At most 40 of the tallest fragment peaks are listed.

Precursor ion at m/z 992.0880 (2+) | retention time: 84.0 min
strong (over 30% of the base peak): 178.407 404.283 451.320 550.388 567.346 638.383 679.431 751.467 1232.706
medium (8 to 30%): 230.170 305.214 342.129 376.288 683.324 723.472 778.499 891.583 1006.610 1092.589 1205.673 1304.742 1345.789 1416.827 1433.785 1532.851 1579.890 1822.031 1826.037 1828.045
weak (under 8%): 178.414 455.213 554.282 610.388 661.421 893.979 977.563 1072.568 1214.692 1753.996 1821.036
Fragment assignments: 451.320 is y1, 550.388 is y2, 679.431 is y3, 778.499 is y4, 891.583 is y5, 1006.610 is y6, 1232.706 is y8, 1345.789 is y9, 1416.827 is y10, 1579.890 is y11, 404.283 is b1, 567.346 is b2, 638.383 is b3, 751.467 is b4, 977.563 is b6, 1092.589 is b7, 1205.673 is b8, 1304.742 is b9, 1433.785 is b10, 1532.851 is b11, 661.421 is y3-H2O, 1214.692 is y8-H2O, 376.288 is a1, 610.388 is a3, 723.472 is a4, 342.129 is int. PED, 455.213 is int. LPED, 554.282 is int. PEDLV, 683.324 is int. PEDLVE, 305.214 is cleaved tag
Proposed sequence: [TMTpro]-VYALPEDLVEVK[TMTpro]
Estimated confidence: near certain
Modifications: a TMTpro tag on the N-terminus and a TMTpro tag on K12 | Chemical formula: C80[13C]14H153N15[15N]4O26 | Theoretical neutral mass: 1982.1585 Da | Precursor mass error: +1.5 ppm | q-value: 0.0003 | Organism: Homo sapiens | Measured neutral mass: 1982.161 Da

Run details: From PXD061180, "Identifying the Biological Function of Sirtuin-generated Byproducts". The sample material stems from Homo sapiens. The sample: strain: HCT116; material: cell lysate; extract: soluble fraction after 48-58 °C heat gradient; multiplexed treatments: water control, O-acetyl-ADP-ribose, ADP-ribose, nicotinamide, NAD, AMP (1 mM each). The protease here was trypsin. The measurements used Orbitrap Fusion Lumos as the mass spectrometer and HCD for fragmentation.